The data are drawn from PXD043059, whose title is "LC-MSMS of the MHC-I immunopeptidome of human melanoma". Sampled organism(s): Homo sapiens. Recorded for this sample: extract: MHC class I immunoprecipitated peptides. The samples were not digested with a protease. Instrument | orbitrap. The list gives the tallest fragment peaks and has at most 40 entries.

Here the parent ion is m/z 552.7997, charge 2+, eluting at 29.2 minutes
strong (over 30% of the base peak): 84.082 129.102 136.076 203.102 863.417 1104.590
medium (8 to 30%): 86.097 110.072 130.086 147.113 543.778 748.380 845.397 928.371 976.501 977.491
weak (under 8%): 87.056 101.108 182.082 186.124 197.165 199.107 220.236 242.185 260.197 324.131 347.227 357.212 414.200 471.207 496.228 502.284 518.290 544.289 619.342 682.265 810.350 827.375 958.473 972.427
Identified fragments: 1104.590 [prec], 129.102 [y(1)-H2O], 84.082 [Imm-K-NH3], 863.417 [y(8)], 976.501 [y(9)], 86.097 [Imm-L/I], 845.397 [b(8)], 147.113 [y(1)], 130.086 [y(1)-NH3], 748.380 [y(7)], 619.342 [y(6)], 101.108 [a(1)], 827.375 [b(8)-H2O], 958.473 [b(9)], 544.289 [prec-NH3++], 357.212 [b(3)], 242.185 [b(2)], 260.197 [y(2)], 518.290 [y(5)], 87.056 [Imm-N], 347.227 [y(3)], 414.200 [b(8)-H2O++]
Putative IDs:
1) KLDETGNSLK, probability 99%
Mass error: +2.3 ppm
Matched intensity: 70%
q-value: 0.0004